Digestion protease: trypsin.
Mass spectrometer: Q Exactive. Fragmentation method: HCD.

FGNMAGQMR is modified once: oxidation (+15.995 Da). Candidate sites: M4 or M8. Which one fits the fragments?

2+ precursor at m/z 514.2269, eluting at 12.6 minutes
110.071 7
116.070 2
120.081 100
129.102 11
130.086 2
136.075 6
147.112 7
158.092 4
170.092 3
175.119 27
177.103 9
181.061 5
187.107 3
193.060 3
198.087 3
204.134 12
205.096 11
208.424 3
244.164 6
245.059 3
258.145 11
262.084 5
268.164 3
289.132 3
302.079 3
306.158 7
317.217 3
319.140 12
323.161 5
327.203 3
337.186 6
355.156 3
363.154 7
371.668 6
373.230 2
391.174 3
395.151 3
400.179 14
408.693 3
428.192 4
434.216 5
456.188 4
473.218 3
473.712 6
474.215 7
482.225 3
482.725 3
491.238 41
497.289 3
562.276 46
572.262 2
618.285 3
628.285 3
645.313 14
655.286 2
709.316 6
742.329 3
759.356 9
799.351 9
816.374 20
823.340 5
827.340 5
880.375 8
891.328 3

M4 accounts for y2 at 306.158, y4 at 491.238 and y5 at 562.276, which M8 cannot do. FGNM(ox)AGQMR, modified at M4.

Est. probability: 0.99
Fragment annotation:
ion	m/z
immonium F	120.081
y1-17	158.092
y1	175.119
a2	177.103
b2	205.096
int. NM(ox)	262.084
y2-17	289.132
y2	306.158
b3	319.140
y6-64^2+	323.161
y6^2+	355.156
y3	434.216
y4-17	474.215
parent-64^2+	482.225
parent-64^2+ isotope	482.725
y4	491.238
y5	562.276
y6-64	645.313
y6	709.316
y7-64	759.356
y8-64	816.374
y8	880.375